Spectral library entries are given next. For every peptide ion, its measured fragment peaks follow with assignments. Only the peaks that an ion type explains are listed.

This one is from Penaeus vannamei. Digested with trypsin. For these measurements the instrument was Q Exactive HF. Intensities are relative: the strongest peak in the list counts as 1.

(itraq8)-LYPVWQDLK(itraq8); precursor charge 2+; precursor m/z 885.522
- (418.291, 1.00) = b1
- (581.354, 0.32) = b2
- (451.313, 0.31) = y1
- (1189.684, 0.20) = y7
- (564.398, 0.18) = y2
- (553.360, 0.15) = a2
- (390.295, 0.14) = a1
- (159.091, 0.11) = imm W
- (136.076, 0.09) = imm Y
- (777.473, 0.08) = b4
- (993.558, 0.08) = y5
- (679.420, 0.07) = y3
- (1206.628, 0.05) = b7
- (1352.747, 0.05) = y8
- (963.553, 0.03) = b5
- (511.263, 0.03) = internal PVWQ
Posterior probability: 0.99

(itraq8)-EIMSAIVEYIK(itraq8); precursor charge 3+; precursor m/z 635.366
- (451.311, 1.00) = y1
- (136.075, 0.68) = imm Y
- (836.441, 0.60) = b5
- (949.528, 0.38) = b6
- (564.393, 0.35) = y2
- (434.245, 0.34) = b1
- (747.391, 0.24) = b4-H2O
- (305.206, 0.22) = intact tag
- (547.330, 0.22) = b2
- (818.425, 0.20) = b5-H2O
- (727.456, 0.20) = y3
- (856.502, 0.16) = y4
- (1177.641, 0.11) = b8
- (678.370, 0.11) = b3
Posterior probability: 0.99

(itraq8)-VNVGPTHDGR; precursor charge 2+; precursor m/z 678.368
- (175.119, 1.00) = y1
- (232.140, 0.80) = y2
- (110.071, 0.61) = imm H
- (404.275, 0.41) = b1
- (952.454, 0.38) = y9
- (518.319, 0.26) = b2
- (617.383, 0.23) = b3
- (739.347, 0.21) = y7
- (669.861, 0.21) = prec-NH3^2
- (112.087, 0.16) = imm R-NH3
- (1124.593, 0.12) = b8
- (682.328, 0.12) = y6
Posterior probability: 0.99

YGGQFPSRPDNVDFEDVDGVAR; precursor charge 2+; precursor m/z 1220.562
- (402.245, 1.00) = y4
- (616.341, 0.36) = y6
- (1007.479, 0.30) = y9
- (1105.505, 0.29) = b10
- (175.119, 0.26) = y1
- (1433.644, 0.22) = b13
- (1335.616, 0.17) = y12
- (1824.792, 0.14) = b16
- (1212.055, 0.14) = prec-NH3^2
- (2038.880, 0.12) = b18
- (1547.700, 0.08) = y14
- (1211.563, 0.07) = prec-H2O^2
- (229.129, 0.07) = y2-NH3
- (893.431, 0.07) = b8
- (731.369, 0.06) = y7
- (1122.518, 0.05) = y10
- (136.076, 0.04) = imm Y
- (406.172, 0.04) = b4
- (517.275, 0.04) = y5
- (385.219, 0.04) = y4-NH3
- (246.155, 0.04) = y2
- (553.237, 0.04) = b5
- (157.096, 0.03) = internal GV
- (500.249, 0.03) = y5-NH3
- (158.093, 0.03) = y1-NH3
- (112.088, 0.03) = imm R-NH3
- (525.244, 0.03) = a5
- (221.093, 0.02) = b2
Posterior probability: 0.99